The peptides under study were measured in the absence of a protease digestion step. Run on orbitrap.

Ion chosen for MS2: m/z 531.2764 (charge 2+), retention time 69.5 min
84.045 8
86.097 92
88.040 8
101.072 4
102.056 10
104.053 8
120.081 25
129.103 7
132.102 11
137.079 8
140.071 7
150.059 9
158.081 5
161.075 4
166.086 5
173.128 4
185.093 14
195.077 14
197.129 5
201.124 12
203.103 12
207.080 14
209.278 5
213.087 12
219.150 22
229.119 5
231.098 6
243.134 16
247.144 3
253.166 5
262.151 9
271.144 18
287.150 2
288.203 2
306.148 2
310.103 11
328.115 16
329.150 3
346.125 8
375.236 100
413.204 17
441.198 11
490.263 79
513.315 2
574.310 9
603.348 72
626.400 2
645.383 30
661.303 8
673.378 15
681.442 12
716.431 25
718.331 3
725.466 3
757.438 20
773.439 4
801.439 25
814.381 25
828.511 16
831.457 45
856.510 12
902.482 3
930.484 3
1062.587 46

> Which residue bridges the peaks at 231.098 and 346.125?
Spacing 115.027 -> aspartate (D), residue mass 115.027.

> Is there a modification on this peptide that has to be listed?
No, there is none to report.

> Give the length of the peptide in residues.
Peptide length = 9 residues.

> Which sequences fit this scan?
1. ETDLLDIRS, 99%

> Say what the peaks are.
84.05: Imm-E-H2O, 86.10: Imm-L/I, 88.04: y1-H2O+, 102.06: a1+, 201.12: internal DL-CO, 203.10: a2+, 213.09: b2-H2O+, 229.12: internal DL, 231.10: b2+, 262.15: y2+, 328.12: b3-H2O+, 346.13: b3+, 375.24: y3+, 441.20: b4-H2O+, 490.26: y4+, 603.35: y5+, 716.43: y6+, 831.46: y7+

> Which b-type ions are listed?
b2 and b3.

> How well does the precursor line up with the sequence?
The theoretical value, m/z 531.2773, yields a relative error of -1.7 ppm.

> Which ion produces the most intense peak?
What appears at m/z 375.236 is y3+, namely the last 3 residues (IRS), charge 1+.

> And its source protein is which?
Annexin A11 (ANXA11, P50995), residues 463 to 471.